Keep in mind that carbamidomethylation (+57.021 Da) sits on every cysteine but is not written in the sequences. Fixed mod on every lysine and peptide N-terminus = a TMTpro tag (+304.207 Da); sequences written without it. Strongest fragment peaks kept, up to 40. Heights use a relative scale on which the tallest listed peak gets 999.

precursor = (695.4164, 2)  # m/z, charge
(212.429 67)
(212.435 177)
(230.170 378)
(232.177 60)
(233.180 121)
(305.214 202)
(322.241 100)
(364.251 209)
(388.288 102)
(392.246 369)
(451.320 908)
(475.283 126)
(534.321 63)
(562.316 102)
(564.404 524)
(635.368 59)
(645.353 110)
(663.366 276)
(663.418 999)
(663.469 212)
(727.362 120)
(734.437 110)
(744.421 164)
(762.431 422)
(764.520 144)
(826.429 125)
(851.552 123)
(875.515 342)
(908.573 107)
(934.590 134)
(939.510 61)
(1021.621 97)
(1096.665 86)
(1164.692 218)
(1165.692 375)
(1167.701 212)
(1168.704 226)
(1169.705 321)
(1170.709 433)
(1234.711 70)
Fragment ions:
  451.320 y1 +K
  564.404 y2 +I
  663.469 y3 +V
  764.520 y4 +T
  851.552 y5 +S
  392.246 b1 +S
  727.362 b4 +M[Oxidation]ST
  826.429 b5 +V
  939.510 b6 +I
  934.590 y6-CH4SO
  475.283 b2-CH4SO
  562.316 b3-CH4SO
  663.366 b4-CH4SO
  762.431 b5-CH4SO
  875.515 b6-CH4SO
  364.251 a1
  663.418 precursor-CH4SO++
  305.214 whole tag
Hits:
* SM[Oxidation]STVIK (0.60)
* SM[Oxidation]STVLK (0.40)
I/L variants: identical fragment masses.

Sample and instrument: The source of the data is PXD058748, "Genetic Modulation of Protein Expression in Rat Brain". Source species: Rattus norvegicus. The sample: material: whole brain. Digestion: trypsin. Acquisition details: instrument Orbitrap Fusion, fragmentation HCD.